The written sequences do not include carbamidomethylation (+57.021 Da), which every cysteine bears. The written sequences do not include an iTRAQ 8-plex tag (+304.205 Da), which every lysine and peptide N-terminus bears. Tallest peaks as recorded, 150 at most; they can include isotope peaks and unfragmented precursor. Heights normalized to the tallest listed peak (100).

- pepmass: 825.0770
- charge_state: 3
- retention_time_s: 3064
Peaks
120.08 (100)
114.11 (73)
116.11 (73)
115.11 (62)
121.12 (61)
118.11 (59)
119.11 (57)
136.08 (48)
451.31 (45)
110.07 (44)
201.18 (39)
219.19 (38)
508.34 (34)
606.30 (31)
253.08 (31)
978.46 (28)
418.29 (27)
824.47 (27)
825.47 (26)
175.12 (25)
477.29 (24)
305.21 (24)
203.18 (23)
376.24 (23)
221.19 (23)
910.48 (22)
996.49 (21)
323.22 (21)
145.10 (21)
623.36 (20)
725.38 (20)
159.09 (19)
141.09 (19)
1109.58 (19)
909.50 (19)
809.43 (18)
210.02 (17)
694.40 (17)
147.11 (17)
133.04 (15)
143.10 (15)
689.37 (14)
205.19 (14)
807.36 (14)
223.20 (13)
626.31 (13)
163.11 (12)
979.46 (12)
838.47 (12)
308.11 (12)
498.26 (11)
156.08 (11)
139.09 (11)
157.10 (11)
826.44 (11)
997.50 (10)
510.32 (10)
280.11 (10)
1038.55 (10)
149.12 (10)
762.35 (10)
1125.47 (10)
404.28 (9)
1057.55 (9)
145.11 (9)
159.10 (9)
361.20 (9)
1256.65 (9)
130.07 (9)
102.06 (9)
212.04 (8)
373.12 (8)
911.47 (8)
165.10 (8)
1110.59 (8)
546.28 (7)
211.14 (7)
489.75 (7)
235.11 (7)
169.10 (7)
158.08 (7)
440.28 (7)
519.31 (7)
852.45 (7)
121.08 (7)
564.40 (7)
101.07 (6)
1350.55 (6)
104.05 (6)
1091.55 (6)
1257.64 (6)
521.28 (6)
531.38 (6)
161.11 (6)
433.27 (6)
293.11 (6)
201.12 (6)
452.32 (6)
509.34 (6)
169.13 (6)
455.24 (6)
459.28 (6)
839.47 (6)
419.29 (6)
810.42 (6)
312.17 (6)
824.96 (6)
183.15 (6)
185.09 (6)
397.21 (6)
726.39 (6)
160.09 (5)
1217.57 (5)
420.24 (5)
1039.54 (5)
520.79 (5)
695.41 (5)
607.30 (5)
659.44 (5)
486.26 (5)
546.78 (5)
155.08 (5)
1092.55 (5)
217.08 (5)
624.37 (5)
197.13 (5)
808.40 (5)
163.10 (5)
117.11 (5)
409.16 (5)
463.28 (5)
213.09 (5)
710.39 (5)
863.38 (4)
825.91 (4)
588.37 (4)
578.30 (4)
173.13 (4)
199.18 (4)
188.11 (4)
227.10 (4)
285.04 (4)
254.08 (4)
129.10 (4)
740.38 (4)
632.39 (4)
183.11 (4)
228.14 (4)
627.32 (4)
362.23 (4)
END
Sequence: ATPDYGSLFCFTDADGK, probability 99%
PTMs: only the fixed ones; Elemental formula: C96[13C]14H165N25[15N]2O35S; Precursor mass error: -0.0 ppm; Intensity explained: 38%; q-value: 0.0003; Observed mass: 2472.209 Da; Residues whose order the peaks leave open: P3-D4, G6-S7
Ions assigned: 114.11 = tag reporter | 116.11 = tag reporter | 115.11 = tag reporter | 121.12 = tag reporter | 118.11 = tag reporter | 119.11 = tag reporter | 136.08 = imm. Y | 451.31 = y1 | 508.34 = y2 | 477.29 = b2 | 376.24 = b1 | 910.48 = y6 | 996.49 = b7 | 623.36 = y3 | 1109.58 = b8 | 809.43 = y5 | 694.40 = y4 | 133.04 = imm. C(cam) | 689.37 = b4 | 997.50 = b7 13C | 1057.55 = y7 | 1256.65 = b9 | 852.45 = b5 | 1091.55 = b8-H2O | 452.32 = y1 13C | 509.34 = y2 13C | 459.28 = b2-H2O | 1217.57 = y8 | 1039.54 = y7-H2O | 695.41 = y4 13C | 1092.55 = b8-H2O 13C | 117.11 = tag reporter | 409.16 = CFT internal

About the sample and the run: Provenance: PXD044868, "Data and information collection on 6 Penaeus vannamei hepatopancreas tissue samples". Organism of origin: Penaeus vannamei. Recorded for this sample: material: hepatopancreas; treatment: white spot syndrome virus infection; time: 12 h post infection. The proteins had been digested by trypsin. Acquired on Q Exactive HF.